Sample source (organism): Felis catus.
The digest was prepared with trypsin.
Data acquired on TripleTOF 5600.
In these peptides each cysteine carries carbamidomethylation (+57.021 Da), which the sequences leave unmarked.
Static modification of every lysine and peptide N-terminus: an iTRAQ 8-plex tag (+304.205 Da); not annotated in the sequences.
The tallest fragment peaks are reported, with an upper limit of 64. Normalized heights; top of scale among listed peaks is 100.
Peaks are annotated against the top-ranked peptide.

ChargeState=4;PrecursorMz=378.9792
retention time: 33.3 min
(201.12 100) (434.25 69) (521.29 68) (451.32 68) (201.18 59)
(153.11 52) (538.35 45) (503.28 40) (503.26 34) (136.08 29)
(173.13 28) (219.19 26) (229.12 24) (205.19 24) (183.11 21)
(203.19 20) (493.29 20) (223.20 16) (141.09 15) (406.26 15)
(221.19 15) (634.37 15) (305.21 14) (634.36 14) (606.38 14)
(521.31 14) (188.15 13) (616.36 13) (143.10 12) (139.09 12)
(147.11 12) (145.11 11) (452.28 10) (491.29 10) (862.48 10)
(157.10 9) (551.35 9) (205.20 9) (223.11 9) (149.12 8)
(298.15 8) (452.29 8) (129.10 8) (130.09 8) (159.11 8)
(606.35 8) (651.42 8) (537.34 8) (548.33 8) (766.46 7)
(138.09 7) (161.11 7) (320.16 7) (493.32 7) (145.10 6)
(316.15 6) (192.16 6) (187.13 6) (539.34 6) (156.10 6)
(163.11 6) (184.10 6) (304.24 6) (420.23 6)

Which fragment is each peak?
- y1 +K, 451.32
- y2 +S, 538.35
- y4 +DL, 766.46
- b1 +E, 434.25
- b2 +S, 521.29
- b3 +I, 634.37
- b5 +LD, 862.48
- b2-H2O, 503.28
- b3-H2O, 616.36
- a1, 406.26
- a2, 493.29
- a3, 606.38
- int. DLS, 316.15
- tag ion, 305.21

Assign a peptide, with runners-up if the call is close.
ESILDLSK [very strong]